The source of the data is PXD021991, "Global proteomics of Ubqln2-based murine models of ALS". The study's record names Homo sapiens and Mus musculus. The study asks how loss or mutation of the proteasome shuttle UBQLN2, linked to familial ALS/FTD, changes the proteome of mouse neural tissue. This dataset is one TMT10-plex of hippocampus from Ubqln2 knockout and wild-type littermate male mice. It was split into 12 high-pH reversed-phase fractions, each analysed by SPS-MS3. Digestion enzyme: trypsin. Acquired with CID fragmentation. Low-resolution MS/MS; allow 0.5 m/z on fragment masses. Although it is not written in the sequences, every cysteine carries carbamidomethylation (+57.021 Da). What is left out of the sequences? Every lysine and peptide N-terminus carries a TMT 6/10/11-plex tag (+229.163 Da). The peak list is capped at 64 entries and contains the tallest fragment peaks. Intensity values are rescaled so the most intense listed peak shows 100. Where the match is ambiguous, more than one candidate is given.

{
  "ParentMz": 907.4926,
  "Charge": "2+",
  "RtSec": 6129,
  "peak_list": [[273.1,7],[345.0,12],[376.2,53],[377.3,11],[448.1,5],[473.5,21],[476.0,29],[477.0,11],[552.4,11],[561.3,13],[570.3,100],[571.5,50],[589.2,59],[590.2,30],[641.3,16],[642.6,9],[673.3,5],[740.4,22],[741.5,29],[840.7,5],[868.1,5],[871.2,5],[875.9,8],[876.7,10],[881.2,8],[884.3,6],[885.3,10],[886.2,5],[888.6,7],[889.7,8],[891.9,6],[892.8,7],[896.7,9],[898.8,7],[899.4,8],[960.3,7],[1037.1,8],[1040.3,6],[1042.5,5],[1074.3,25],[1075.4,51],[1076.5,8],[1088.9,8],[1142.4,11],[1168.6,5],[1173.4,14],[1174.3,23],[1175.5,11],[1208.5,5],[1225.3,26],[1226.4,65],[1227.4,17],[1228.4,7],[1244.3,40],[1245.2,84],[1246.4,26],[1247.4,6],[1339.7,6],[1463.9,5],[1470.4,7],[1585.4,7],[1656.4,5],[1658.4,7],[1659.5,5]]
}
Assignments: 376.2 [y1 +K], 570.3 [y3 +PP], 641.3 [y4 +A], 740.4 [y5 +V], 1225.3 [y10], 345.0 [b1 +D], 476.0 [b2 +M], 589.2 [b3 +L], 1074.3 [b8], 1173.4 [b9 +V], 1244.3 [b10 +A], 552.4 [y3-H2O], 1208.5 [y10-NH3], 884.3 [b6-H2O], 1226.4 [b10-H2O], 448.1 [a2], 561.3 [a3], 377.3 [y1+i], 477.0 [b2+i], 571.5 [y3+i], 590.2 [b3+i], 1227.4 [b10-H2O+i]
Top candidate: DMLPSEGDVAPPK
Posterior probability: 99%
Modified residues: only the fixed ones
Elemental formula: C74[13C]8H134N16[15N]2O25S
Theoretical neutral mass: 1812.9697 Da
Species: Mus musculus
Stretches of unproven order: P4-D8